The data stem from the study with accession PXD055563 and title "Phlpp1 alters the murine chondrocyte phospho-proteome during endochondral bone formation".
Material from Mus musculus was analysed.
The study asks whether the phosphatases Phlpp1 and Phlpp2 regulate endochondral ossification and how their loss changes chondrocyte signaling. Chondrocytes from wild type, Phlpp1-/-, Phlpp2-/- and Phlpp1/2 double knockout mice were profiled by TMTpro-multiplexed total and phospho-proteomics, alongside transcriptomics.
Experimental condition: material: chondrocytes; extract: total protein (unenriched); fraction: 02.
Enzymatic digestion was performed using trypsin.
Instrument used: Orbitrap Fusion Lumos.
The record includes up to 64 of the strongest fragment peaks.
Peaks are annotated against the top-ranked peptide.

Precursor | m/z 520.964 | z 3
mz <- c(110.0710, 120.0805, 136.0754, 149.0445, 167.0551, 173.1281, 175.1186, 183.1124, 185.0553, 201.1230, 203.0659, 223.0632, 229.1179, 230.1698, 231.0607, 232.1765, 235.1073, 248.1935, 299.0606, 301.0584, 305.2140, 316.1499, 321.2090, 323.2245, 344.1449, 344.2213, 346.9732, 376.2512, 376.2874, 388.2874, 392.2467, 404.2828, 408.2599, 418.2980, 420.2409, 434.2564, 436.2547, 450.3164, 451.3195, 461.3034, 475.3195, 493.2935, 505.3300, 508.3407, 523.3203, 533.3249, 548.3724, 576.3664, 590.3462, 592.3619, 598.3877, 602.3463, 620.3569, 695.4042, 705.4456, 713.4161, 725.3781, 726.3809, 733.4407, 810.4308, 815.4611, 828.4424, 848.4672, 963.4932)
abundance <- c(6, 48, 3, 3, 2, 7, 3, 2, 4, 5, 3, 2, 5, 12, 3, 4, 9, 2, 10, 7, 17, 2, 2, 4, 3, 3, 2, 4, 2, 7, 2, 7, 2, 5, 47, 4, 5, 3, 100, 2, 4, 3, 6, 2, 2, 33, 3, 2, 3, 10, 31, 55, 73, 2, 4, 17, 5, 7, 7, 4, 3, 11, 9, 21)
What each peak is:
451.3195	y1
620.3569	b3
602.3463	b3-H2O
120.0805	imm(F)
420.2409	b1
598.3877	y2
963.4932	b6
305.2140	cleaved tag
713.4161	y3
828.4424	y4
592.3619	a3
848.4672	b5
733.4407	b4
173.1281	SI-CO internal
229.1179	IN[+0.9840] internal
201.1230	SI internal
810.4308	y4-H2O
705.4456	a4
344.1449	IN[+0.9840]D internal
231.0607	N[+0.9840]D internal
203.0659	N[+0.9840]D-CO internal
695.4042	y3-H2O
392.2467	a1
183.1124	SI-H2O internal
Suggested sequence: [+304.2071]-DSIIN[+0.9840]DFK[+304.2071], probability 0.95
Molecular formula: C58[13C]14H115N11[15N]4O22 | Monoisotopic mass: 1559.8692 Da | Intensity explained: 72% | Bonds covered: 6 of 7 | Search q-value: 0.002 | Measured neutral mass: 1559.870 Da